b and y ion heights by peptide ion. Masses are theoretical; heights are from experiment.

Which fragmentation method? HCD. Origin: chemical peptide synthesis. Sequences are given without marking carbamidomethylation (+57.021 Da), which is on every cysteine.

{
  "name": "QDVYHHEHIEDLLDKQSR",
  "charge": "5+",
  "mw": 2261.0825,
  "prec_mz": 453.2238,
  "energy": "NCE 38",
  "mz_values": [175.119, 244.093, 259.656, 262.151, 317.169, 343.161, 373.711, 390.210, 430.253, 487.767, 506.225, 518.305, 540.609, 633.331, 643.283, 746.416, 859.500, 974.527, 1103.569, 1216.653],
  "intensity_values": [470, 24, 111, 631, 82, 16, 117, 921, 67, 58, 51, 999, 21, 841, 14, 297, 115, 108, 118, 18],
  "label": ["y1", "b2", "y4 2+", "y2", "y5 2+", "b3", "y6 2+", "y3", "y7 2+", "y8 2+", "b4", "y4", "y13 3+", "y5", "b5", "y6", "y7", "y8", "y9", "y10"]
}

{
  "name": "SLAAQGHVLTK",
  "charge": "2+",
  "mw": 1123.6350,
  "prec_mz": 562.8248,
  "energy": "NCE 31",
  "mz_values": [147.113, 201.123, 248.160, 272.160, 343.198, 361.245, 391.730, 427.248, 460.313, 462.767, 471.256, 489.772, 519.309, 597.372, 654.393, 764.405, 782.452, 853.489, 877.489, 924.526, 978.537],
  "intensity_values": [325, 999, 250, 716, 157, 181, 93, 313, 114, 899, 28, 22, 135, 130, 533, 121, 370, 526, 88, 829, 52],
  "label": ["y1", "b2", "y2", "b3", "b4", "y3", "y7 2+", "y8 2+", "y4", "y9 2+", "b5", "b10 2+", "y10 2+", "y5", "y6", "b8", "y7", "y8", "b9", "y9", "b10"]
}

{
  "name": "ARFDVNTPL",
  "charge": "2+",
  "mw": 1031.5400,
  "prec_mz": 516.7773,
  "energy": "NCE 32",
  "mz_values": [132.102, 228.146, 229.155, 245.624, 295.158, 330.202, 352.180, 375.214, 402.704, 490.241, 543.314, 589.309, 658.341, 703.352, 804.400, 805.409],
  "intensity_values": [18, 19, 999, 4, 3, 46, 12, 6, 23, 168, 2, 121, 5, 300, 329, 107],
  "label": ["y1", "b2", "y2", "b4 2+", "b5 2+", "y3", "b6 2+", "b3", "b7 2+", "b4", "y5", "b5", "y6", "b6", "b7", "y7"]
}

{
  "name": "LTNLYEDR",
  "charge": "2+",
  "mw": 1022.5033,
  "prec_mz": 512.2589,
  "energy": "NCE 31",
  "mz_values": [175.119, 215.139, 290.146, 329.182, 348.172, 419.188, 582.252, 695.336, 809.379, 910.427],
  "intensity_values": [328, 344, 109, 247, 96, 243, 758, 345, 999, 289],
  "label": ["y1", "b2", "y2", "b3", "y5 2+", "y3", "y4", "y5", "y6", "y7"]
}

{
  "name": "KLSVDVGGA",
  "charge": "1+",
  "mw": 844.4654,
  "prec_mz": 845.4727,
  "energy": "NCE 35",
  "mz_values": [147.076, 204.098, 242.186, 303.166, 329.218, 418.193, 428.287, 517.262, 543.314, 604.294, 642.382, 699.404, 717.378],
  "intensity_values": [41, 173, 211, 141, 265, 84, 502, 36, 999, 55, 500, 126, 31],
  "label": ["y2", "y3", "b2", "y4", "b3", "y5", "b4", "y6", "b5", "y7", "b6", "b7", "y8"]
}

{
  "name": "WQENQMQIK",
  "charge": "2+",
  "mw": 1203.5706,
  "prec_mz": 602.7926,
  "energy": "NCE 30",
  "mz_values": [147.113, 260.197, 315.145, 388.255, 444.188, 509.753, 519.296, 558.231, 647.354, 686.289, 761.397, 817.330, 890.440, 1018.499],
  "intensity_values": [205, 167, 267, 135, 43, 25, 191, 14, 66, 40, 312, 20, 999, 289],
  "label": ["y1", "y2", "b2", "y3", "b3", "y8 2+", "y4", "b4", "y5", "b5", "y6", "b6", "y7", "y8"]
}

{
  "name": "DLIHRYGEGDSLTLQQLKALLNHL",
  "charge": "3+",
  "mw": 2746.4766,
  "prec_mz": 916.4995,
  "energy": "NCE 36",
  "mz_values": [132.102, 229.118, 269.161, 318.185, 342.202, 383.204, 404.756, 428.227, 479.261, 492.749, 496.288, 525.327, 578.773, 589.356, 609.372, 622.289, 635.362, 645.898, 678.831, 680.409, 696.422, 729.355, 752.964, 785.897, 796.480, 798.426, 808.504, 849.926, 855.447, 913.955, 921.588, 970.497, 984.490, 1034.545, 1041.511, 1049.647, 1070.063, 1126.605, 1156.538, 1177.705, 1183.147, 1203.648, 1240.169, 1243.570, 1290.789, 1356.654],
  "intensity_values": [11, 166, 999, 5, 25, 227, 25, 8, 131, 41, 126, 18, 262, 33, 104, 434, 103, 29, 172, 171, 34, 257, 6, 66, 14, 33, 161, 129, 20, 122, 86, 47, 46, 31, 14, 44, 55, 50, 83, 34, 26, 9, 58, 26, 15, 10],
  "label": ["y1", "b2", "y2", "b5 2+", "b3", "y3", "y7 2+", "b7 2+", "b4", "b8 2+", "y4", "y9 2+", "b10 2+", "y10 2+", "y5", "b11 2+", "b5", "y11 2+", "b12 2+", "y6", "y12 2+", "b13 2+", "y13 2+", "b14 2+", "y14 2+", "b6", "y7", "b15 2+", "b7", "b16 2+", "y8", "b17 2+", "b8", "b18 2+", "b9", "y9", "b19 2+", "b20 2+", "b10", "y10", "b21 2+", "y21 2+", "b22 2+", "b11", "y11", "b12"]
}

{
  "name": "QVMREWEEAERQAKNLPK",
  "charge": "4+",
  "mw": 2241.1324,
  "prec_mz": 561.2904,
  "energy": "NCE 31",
  "mz_values": [147.113, 228.134, 244.166, 258.142, 357.250, 428.574, 477.796, 533.614, 542.317, 577.836, 628.662, 642.357, 644.318, 672.342, 705.365, 706.878, 886.431],
  "intensity_values": [562, 150, 984, 45, 68, 68, 51, 57, 246, 443, 200, 811, 69, 999, 247, 601, 78],
  "label": ["y1", "b2", "y2", "b4 2+", "y3", "y11 3+", "y8 2+", "y13 3+", "y9 2+", "y10 2+", "y15 3+", "y11 2+", "b5", "y16 3+", "y17 3+", "y12 2+", "b14 2+"]
}

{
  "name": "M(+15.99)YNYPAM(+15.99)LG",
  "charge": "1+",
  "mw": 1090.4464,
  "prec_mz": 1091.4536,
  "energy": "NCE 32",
  "mz_values": [311.106, 336.159, 407.196, 425.149, 504.249, 588.212, 667.312, 685.265, 756.302, 903.338],
  "intensity_values": [512, 252, 42, 515, 999, 279, 224, 33, 43, 29],
  "label": ["b2", "y3", "y4", "b3", "y5", "b4", "y6", "b5", "b6", "b7"]
}